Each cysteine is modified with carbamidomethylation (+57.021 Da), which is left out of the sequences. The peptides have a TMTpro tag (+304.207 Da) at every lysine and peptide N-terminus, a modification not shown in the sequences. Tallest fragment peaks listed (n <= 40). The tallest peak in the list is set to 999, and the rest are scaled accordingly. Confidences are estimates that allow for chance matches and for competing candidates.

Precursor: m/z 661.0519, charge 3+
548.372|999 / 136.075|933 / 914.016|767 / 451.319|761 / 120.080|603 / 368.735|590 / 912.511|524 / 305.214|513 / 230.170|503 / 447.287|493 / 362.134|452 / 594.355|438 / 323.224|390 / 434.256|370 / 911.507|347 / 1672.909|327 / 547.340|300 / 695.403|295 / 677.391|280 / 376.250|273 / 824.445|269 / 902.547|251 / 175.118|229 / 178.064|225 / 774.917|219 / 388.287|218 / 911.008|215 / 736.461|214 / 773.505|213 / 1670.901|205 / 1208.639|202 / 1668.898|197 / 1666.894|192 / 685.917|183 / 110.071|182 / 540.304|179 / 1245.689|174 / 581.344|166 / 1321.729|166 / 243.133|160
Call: EILLQ(+0.98)VEDERK [99%]
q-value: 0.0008
Protein's organism: Homo sapiens
Order not fixed by the main ion series: V6-D8, E9-R10
Peaks accounted for:
451.319  y1+
368.735  y3++
305.214  whole tag
434.256  b1+
547.340  b2+
902.547  b5+
736.461  y3+
773.505  b4+
1208.639  y7+
540.304  y6++
1245.689  b8+
1321.729  y8+

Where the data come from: Taxon: Homo sapiens. The enzyme used for digestion was trypsin. The instrument was Orbitrap Exploris 480, and the fragmentation method was HCD.